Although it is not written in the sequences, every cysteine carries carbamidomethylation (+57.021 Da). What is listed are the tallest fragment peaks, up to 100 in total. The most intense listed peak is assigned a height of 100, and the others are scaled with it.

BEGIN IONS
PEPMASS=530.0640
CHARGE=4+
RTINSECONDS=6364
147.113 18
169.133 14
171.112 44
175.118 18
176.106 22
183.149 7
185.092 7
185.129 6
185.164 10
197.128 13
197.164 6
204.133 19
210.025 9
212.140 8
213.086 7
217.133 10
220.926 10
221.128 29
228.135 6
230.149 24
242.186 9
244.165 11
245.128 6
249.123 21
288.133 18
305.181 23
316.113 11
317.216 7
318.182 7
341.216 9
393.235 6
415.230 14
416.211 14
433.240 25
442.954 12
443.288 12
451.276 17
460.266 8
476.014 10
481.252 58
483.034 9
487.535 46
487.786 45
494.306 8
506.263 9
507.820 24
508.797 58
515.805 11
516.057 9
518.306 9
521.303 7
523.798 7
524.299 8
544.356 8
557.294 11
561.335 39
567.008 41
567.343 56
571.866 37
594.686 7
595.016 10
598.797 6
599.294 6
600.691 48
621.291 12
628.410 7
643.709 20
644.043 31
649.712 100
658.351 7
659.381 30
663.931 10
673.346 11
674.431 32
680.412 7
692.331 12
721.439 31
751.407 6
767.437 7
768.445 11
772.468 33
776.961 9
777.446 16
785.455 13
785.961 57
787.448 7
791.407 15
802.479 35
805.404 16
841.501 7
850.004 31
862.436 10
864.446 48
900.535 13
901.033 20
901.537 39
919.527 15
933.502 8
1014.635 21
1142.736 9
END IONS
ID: GIFTKEDALKLVQLKQTGK
Assignment confidence: 99%
Not ruled out: none close
Formula: C96H165N25O28; Matched intensity: 61%; Bonds covered: 17 of 18; Protein's organism: Homo sapiens; Observed mass: 2116.227 Da; Residues the ladder does not order: Q13-L14
Labelled peaks: 147.11: y(1), 204.13: y(2), 305.18: y(3), 433.24: y(4), 561.34: y(5), 802.48: y(7), 901.54: y(8), 451.28: y(8)²⁺, 1014.64: y(9), 507.82: y(9)²⁺, 1142.74: y(10), 571.87: y(10)²⁺, 628.41: y(11)²⁺, 663.93: y(12)²⁺, 442.95: y(12)³⁺, 721.44: y(13)²⁺, 785.96: y(14)²⁺, 850.00: y(15)²⁺, 567.01: y(15)³⁺, 900.54: y(16)²⁺, 600.69: y(16)³⁺, 649.71: y(17)³⁺, 487.54: y(17)⁴⁺, 515.81: y(18)⁴⁺, 171.11: b(2), 318.18: b(3), 862.44: b(8), 415.23: y(4)-H2O, 416.21: y(4)-NH3, 785.46: y(7)-NH3, 393.24: y(7)-NH3²⁺, 776.96: y(14)-H2O²⁺, 777.45: y(14)-NH3²⁺, 841.50: y(15)-NH3²⁺, 658.35: b(6)-H2O, 185.13: internal-AL, 212.14: internal-TK-H2O, 221.13: internal-FT-CO, 228.14: internal-VQ, 230.15: internal-TK, 242.19: internal-LK, 249.12: internal-FT, 316.11: internal-EDA, 341.22: internal-LVQ, 506.26: internal-FTKE, 443.29: y(12)³⁺ iso1, 487.79: y(17)⁴⁺ iso1, 516.06: y(18)⁴⁺ iso1, 567.34: y(15)³⁺ iso1, 901.03: y(16)²⁺ iso1

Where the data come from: The study's record names Homo sapiens and Mus musculus. The peptides result from digestion with trypsin. Tandem mass spectra were obtained on Q Exactive.